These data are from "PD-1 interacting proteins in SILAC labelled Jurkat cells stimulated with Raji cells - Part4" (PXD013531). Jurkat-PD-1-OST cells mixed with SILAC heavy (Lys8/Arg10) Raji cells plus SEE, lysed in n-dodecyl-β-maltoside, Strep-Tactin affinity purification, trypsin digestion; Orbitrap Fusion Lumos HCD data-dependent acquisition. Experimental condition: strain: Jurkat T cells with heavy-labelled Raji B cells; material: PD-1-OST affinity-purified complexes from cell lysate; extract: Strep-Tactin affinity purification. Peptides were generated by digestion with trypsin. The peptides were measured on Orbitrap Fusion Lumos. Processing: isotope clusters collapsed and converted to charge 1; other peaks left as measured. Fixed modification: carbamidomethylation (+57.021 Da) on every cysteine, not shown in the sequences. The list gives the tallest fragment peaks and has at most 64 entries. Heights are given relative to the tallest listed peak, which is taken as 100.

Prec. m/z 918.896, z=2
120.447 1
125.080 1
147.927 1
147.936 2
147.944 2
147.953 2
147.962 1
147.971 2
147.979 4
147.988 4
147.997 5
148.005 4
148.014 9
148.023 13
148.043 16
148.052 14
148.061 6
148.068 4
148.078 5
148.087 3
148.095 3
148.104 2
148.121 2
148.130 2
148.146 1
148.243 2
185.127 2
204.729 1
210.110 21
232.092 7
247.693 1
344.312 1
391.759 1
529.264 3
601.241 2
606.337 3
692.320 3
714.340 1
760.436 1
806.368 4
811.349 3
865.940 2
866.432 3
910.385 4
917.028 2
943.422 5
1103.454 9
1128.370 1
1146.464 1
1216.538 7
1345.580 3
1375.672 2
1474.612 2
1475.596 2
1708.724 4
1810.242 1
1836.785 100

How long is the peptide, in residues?
A total of 15 residues.

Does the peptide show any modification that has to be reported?
Yes, namely a heavy SILAC label on R15.

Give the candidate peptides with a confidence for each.
GASFEELCHNYTQDR(+10)
Confidence in the match: 0.99

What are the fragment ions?
y1+ 185.127, y4+ 529.264, y5+ 692.320, y6+ 806.368, y7+ 943.422, y8+ 1103.454, y9+ 1216.538, y10+ 1345.580, y11+ 1474.612, y12++ 811.349, y13+ 1708.724, p-NH3++ 910.385, p+ 1836.785

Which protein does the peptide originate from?
Unconventional myosin-XVIIIa (MYO18A, Q92614), residues 804 to 818.

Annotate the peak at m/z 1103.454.
m/z: 1103.454 | Ion: y8+ | Description: the last 8 residues (CHNYTQDR), charge 1+

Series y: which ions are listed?
y1, y4, y5, y6, y7, y8, y9, y10, y11, y12 and y13.